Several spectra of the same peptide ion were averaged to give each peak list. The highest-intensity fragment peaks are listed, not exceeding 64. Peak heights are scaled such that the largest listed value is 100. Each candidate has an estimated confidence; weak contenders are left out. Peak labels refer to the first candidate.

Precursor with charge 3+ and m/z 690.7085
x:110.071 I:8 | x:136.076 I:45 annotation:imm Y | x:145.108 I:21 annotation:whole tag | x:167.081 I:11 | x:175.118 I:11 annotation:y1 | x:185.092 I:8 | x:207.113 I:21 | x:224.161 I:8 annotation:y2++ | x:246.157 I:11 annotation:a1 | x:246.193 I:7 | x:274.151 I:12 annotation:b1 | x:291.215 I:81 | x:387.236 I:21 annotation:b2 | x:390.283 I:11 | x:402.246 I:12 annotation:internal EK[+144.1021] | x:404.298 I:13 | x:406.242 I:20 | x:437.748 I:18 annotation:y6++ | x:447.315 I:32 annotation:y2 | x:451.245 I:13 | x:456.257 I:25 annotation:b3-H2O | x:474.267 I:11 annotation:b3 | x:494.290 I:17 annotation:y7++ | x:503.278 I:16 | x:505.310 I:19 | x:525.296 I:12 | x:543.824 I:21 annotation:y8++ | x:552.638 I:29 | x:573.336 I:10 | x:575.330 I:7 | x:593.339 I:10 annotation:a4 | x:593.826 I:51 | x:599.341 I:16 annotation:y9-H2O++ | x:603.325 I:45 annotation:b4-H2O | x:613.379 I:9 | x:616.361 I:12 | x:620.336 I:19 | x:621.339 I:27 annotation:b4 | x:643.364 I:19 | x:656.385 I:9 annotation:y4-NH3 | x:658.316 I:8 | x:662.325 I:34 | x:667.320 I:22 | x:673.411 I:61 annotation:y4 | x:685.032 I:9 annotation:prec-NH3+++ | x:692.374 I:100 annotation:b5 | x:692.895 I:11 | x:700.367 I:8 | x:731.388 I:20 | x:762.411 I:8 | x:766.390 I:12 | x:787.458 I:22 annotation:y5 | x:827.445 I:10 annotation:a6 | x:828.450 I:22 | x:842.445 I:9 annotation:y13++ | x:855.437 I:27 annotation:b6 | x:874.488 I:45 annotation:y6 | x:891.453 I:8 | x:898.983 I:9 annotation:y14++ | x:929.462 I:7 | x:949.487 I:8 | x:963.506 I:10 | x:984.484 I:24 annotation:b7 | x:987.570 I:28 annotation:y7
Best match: [+144.1021]-EISFAYEVLSNPEK[+144.1021]R
Posterior probability: 0.99
Chemical formula: C88[13C]6H148N22[15N]2O28; Backbone bonds with an ion: 13 of 14; Order not fixed by the main ion series: P12-E13

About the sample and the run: Organism of origin: Plasmodium falciparum. Ion dissociation was performed by HCD.